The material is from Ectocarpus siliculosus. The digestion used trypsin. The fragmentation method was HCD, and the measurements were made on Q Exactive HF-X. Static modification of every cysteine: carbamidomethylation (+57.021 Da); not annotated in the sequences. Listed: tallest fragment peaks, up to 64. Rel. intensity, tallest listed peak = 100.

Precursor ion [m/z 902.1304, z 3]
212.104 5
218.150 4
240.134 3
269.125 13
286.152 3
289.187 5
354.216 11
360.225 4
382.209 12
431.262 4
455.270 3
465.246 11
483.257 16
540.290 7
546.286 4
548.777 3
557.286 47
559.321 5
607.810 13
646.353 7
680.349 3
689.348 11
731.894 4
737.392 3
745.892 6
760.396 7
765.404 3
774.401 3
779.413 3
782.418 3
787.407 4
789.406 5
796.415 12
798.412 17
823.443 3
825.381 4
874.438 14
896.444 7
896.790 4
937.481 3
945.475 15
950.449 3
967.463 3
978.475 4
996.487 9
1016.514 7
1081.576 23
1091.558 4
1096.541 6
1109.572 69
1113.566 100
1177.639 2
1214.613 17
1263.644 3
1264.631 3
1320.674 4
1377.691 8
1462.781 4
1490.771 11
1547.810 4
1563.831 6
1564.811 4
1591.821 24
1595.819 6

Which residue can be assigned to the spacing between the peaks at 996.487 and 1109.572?
The match is leucine or isoleucine (L/I): gap 113.085, residue mass 113.084.

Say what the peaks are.
m/z 218.150: y2
m/z 289.187: y3
m/z 360.225: y4
m/z 431.262: y5
m/z 559.321: y7
m/z 646.353: y8
m/z 760.396: y9
m/z 874.438: y10
m/z 945.475: y11
m/z 1016.514: y12
m/z 1113.566: y13
m/z 557.286: y13^2
m/z 1214.613: y14
m/z 607.810: y14^2
m/z 1595.819: y19
m/z 798.412: y19^2
m/z 540.290: b5
m/z 765.404: b8
m/z 996.487: b11
m/z 1109.572: b12
m/z 1263.644: b14
m/z 1320.674: b15
m/z 1377.691: b16
m/z 689.348: b16^2
m/z 1490.771: b17
m/z 745.892: b17^2
m/z 1591.821: b18
m/z 796.415: b18^2
m/z 1096.541: y13-17
m/z 548.777: y13-17^2
m/z 789.406: y19-18^2
m/z 269.125: b3-18
m/z 978.475: b11-18
m/z 1091.558: b12-18
m/z 546.286: b12-18^2
m/z 680.349: b16-18^2
m/z 787.407: b18-18^2
m/z 1081.576: a12
m/z 1462.781: a17
m/z 1563.831: a18
m/z 212.104: int. NP
m/z 240.134: int. PAA
m/z 382.209: int. PGGGL
m/z 483.257: int. PGGGLT

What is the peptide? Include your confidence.
ATNPRPGASGSLPGGGLTPAANNSGAAAAAK
Reliability: 99%